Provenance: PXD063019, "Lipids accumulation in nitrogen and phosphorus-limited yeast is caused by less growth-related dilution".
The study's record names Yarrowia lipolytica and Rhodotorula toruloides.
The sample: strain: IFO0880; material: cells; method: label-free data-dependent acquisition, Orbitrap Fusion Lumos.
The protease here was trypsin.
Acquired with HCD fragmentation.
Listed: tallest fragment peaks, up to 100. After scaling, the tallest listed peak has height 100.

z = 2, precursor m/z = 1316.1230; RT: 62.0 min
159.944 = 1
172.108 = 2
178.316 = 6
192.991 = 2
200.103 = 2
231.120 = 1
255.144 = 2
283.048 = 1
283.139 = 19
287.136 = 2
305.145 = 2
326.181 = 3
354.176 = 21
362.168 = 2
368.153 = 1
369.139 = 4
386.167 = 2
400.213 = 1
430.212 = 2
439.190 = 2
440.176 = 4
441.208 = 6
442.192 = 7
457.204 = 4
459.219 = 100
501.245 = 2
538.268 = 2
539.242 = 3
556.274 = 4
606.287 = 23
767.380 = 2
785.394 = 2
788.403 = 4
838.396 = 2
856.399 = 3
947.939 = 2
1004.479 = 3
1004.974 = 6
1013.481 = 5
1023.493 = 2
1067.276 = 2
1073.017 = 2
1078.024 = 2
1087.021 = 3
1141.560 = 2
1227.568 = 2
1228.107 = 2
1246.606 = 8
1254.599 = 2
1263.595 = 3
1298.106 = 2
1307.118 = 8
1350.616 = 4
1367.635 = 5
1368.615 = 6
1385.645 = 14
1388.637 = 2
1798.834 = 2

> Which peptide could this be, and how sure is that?
QEQAVQTAFSHSAPTQSNLFPGQAS
Match confidence: very high, 99%

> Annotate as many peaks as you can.
y5 (459.219) | y6 (606.287) | int(PGQA) (354.176) | int(PGQ) (283.139) | b13 (1385.645) | precursor-H2O 2+ (1307.118) | y12 (1246.606) | y5-NH3 (442.192) | b13-NH3 (1368.615) | b19-NH3 2+ (1004.974) | y5-H2O (441.208) | b19 2+ (1013.481) | b13-H2O (1367.635) | b4-NH3 (440.176) | b5 (556.274) | b4 (457.204) | b3-NH3 (369.139) | b20 2+ (1087.021) | b19-H2O 2+ (1004.479) | b5-NH3 (539.242) | b24 2+ (1263.595) | int(FPGQ) (430.212) | b18-H2O 2+ (947.939) | b20-H2O 2+ (1078.024) | b11 (1227.568) | y3-H2O (287.136) | b23 2+ (1228.107) | b3 (386.167) | b8-H2O (838.396) | b24-H2O 2+ (1254.599) | b4-H2O (439.190) | y3 (305.145) | b17 (1798.834) | y4 (362.168) | int(QA) (200.103) | b5-H2O (538.268) | b7-H2O (767.380) | int(QA-CO) (172.108) | b3-H2O (368.153)

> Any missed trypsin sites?
None present.

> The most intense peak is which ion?
m/z 459.219 is y5: the last 5 residues (PGQAS), charge 1+.